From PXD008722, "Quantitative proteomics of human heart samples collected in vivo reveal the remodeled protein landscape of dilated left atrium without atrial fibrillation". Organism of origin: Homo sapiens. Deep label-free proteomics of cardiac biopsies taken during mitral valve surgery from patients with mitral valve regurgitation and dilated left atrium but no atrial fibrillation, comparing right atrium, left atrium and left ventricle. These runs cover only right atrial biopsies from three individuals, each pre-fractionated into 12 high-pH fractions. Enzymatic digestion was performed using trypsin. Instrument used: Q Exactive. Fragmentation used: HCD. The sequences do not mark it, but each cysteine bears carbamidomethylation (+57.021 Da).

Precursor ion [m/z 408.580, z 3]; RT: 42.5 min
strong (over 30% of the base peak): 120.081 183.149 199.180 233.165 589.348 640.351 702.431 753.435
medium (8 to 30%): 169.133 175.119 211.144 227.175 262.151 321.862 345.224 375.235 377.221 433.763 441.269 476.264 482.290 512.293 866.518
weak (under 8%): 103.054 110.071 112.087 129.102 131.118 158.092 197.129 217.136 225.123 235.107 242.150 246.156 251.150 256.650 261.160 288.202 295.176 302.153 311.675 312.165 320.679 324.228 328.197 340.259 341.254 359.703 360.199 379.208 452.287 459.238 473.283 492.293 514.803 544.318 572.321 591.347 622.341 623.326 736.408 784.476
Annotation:
ion	m/z
internal PILQH	589.348
F immonium	120.081
y6	753.435
internal LP-CO	183.149
a2	233.165
internal IL-CO	199.180
internal PILQHI	702.431
y5	640.351
internal IL	227.175
y4	512.293
y8^2+	482.290
internal LP	211.144
y6^2+	377.221
y8^3+	321.862
y7	866.518
y1	175.119
y7^2+	433.763
y3	375.235
y2	262.151
b2	261.160
y4^2+	256.650
internal LPI	324.228
H immonium	110.071
internal LQH	379.208
y5-NH3	623.326
y5-NH3^2+	312.165
internal LQ	242.150
y5-H2O^2+	311.675
y6-NH3	736.408
internal ILQH	492.293
y1-NH3	158.092
y5^2+	320.679
internal PILQ	452.287
internal HI	251.150
y5-H2O	622.341
b8-NH3^2+	473.283
R-NH3 immonium	112.087
First choice: FLPILQHISR 99%
Modified residues: none; Calculated mass: 1222.7186 Da; Bonds covered: 8 of 9; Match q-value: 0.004; From protein: Myosin light chain 4 (MYL4, P12829); Location: 116-125; Protein's organism: Homo sapiens; Precursor neutral mass: 1222.718 Da; Peptide ends: one end was not made by the enzyme; Order not fixed by the main ion series: F1-L2